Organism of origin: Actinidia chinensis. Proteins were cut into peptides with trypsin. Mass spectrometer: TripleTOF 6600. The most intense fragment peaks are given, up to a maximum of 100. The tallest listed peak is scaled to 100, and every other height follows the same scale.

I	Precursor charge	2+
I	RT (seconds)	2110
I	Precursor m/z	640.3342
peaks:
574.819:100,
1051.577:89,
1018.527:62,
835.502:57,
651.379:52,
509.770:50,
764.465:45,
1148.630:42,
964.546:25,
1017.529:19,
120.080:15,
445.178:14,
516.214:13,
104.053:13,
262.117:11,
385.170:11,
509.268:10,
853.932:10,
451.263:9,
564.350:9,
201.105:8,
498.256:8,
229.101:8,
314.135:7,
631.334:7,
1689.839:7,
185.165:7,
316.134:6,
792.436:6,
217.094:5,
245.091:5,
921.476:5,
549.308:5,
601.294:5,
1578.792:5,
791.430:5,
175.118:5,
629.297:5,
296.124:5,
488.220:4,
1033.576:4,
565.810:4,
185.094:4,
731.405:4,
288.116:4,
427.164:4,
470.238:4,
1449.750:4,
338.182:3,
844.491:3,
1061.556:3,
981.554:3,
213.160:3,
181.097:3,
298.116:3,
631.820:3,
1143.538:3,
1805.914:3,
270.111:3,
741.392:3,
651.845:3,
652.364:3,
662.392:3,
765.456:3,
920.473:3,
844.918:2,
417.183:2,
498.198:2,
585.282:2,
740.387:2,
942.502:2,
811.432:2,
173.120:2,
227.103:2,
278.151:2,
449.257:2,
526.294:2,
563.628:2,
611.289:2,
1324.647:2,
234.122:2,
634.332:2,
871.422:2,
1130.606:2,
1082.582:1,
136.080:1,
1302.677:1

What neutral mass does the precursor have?
Mass (neutral) 1278.654 Da, computed as (m/z − 1.00728) × 2.

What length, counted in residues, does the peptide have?
11 residues.

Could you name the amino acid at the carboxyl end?
R, that is, arginine.

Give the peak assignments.
ion	m/z
y1 +R	175.118
y2 +Y	338.182
y3 +L	451.263
y4 +I	564.350
y5 +S	651.379
y6 +I	764.465
y7 +A	835.502
y8 +E	964.546
y9 +S	1051.577
y9^2+	526.294
y10 +P	1148.630
y10^2+	574.819
b2 +MP	229.101
b3 +S	316.134
b4 +E	445.178
b5 +A	516.214
b6 +I	629.297
b9 +SIL	942.502
y9-18	1033.576
y10-18^2+	565.810
b4-18	427.164
b5-18	498.198
b6-18	611.289
a2	201.105
a4	417.183
a5	488.220
parent-18^2+	631.334
parent-17^2+	631.820
PS internal	185.094
PSE-18 internal	296.124
PSE internal	314.135
PSEA internal	385.170
PSEAI internal	498.256
imm. M	104.053

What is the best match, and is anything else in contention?
MPSEAISILYR (probable)
Further peaks fit a co-eluting peptide: FNPEEITGIMK (2+), giving b2 262.117, y2 278.151, y5 549.308, y6 662.392, y7 791.430, y8 920.473, y9 1017.529